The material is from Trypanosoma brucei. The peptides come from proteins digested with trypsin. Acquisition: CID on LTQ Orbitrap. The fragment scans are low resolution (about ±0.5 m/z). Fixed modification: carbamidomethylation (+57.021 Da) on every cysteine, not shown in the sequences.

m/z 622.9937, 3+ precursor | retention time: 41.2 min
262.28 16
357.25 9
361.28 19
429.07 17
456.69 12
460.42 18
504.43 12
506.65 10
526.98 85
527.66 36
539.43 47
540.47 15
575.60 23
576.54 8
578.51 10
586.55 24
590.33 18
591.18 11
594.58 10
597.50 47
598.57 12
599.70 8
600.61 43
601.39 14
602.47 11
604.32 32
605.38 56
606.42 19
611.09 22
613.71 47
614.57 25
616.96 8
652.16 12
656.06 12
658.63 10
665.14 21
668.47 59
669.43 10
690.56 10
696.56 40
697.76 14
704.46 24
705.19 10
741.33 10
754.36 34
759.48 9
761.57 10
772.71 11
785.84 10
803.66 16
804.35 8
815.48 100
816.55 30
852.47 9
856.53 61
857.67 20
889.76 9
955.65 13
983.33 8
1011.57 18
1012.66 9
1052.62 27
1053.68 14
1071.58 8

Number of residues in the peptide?
A total of 16 residues.

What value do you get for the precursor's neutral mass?
M = (m/z − 1.00728) × 3 = 1865.959 Da.

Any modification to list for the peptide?
None to report.

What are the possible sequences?
RAPVDEFPVCVHVVSR
Reliability: 0.99

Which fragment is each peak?
  262.28 y2
  361.28 y3
  429.07 y7^2
  460.42 y4
  506.65 b9^2
  526.98 y9^2
  539.43 b5
  540.47 b5+i
  586.55 b10^2
  597.50 y5
  598.57 y5+i
  600.61 y10^2
  665.14 y11^2
  668.47 b6
  669.43 b6+i
  696.56 y6
  704.46 b12^2
  754.36 b13^2
  803.66 b14^2
  815.48 b7
  816.55 b7+i
  856.53 y7
  857.67 y7+i
  955.65 y8
  1011.57 b9
  1012.66 b9+i
  1052.62 y9
  1053.68 y9+i

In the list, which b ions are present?
b5, b6, b7, b9, b10, b12, b13 and b14.